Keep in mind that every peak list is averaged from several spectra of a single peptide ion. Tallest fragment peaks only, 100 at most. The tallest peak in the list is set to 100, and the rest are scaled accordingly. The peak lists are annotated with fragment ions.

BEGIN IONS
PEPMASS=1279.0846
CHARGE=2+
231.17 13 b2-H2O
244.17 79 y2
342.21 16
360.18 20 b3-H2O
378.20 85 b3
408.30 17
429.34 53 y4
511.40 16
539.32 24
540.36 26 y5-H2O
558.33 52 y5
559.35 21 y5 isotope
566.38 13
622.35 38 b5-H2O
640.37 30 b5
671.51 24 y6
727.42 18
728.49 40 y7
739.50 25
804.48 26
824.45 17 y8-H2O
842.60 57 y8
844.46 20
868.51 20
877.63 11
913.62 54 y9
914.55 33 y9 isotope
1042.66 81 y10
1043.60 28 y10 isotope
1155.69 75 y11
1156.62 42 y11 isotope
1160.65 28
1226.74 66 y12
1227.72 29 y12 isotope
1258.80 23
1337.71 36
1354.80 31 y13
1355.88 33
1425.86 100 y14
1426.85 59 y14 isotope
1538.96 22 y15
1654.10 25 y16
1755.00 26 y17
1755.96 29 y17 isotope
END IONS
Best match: TM(ox)EMMYTDIAQALEANGIEANPK [fairly confident]
Formula: C107H173N27O39S3
Calculated monoisotopic mass: 2556.1546 Da
Species: Zea mays
Order taken from the database: T1-E3, A20-N21, P22-K23

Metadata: Sample organism: Zea mays. Dissociation method: HCD. Low-resolution MS/MS; allow 0.5 m/z on fragment masses.